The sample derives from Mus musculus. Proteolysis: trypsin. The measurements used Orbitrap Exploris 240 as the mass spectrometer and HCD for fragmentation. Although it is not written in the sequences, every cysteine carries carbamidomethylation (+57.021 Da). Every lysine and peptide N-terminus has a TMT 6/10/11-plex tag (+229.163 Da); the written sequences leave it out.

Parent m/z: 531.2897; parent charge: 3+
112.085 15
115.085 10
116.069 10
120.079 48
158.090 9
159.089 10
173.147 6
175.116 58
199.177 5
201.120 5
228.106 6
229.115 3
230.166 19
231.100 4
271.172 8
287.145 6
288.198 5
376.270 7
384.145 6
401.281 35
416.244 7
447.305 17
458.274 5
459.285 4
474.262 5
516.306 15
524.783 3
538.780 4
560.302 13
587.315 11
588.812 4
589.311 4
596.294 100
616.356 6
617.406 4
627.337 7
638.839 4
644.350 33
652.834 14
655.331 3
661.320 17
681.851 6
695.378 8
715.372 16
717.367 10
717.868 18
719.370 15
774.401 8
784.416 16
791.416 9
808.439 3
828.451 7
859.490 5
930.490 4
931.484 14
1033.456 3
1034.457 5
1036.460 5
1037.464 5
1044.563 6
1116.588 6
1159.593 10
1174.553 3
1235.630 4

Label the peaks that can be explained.
y1 +R	175.116
y2 +L	288.198
y3 +L	401.281
y4 +D	516.306
y9(2+)	588.812
b1 +W	416.244
b3 +DL	644.350
b4 +F	791.416
b5(2+) +R	474.262
b6(2+) +E	538.780
b7(2+) +D	596.294
b8(2+) +L	652.834
y1-NH3	158.090
y2-NH3	271.172
y5-H2O	627.337
y6-NH3	784.416
y7-NH3	931.484
y8-NH3	1044.563
y9-NH3	1159.593
b5-NH3	930.490
b7-NH3	1174.553
a3	616.356
internal-DL-CO	201.120
internal-DL	229.115
imm(R-NH3)	112.085
imm(F)	120.079
imm(W)	159.089
intact tag	230.166
y9(2+) iso1	589.311

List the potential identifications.
WDLFREDLLR 0.99

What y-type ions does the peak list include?
y1, y2, y3, y4 and y9.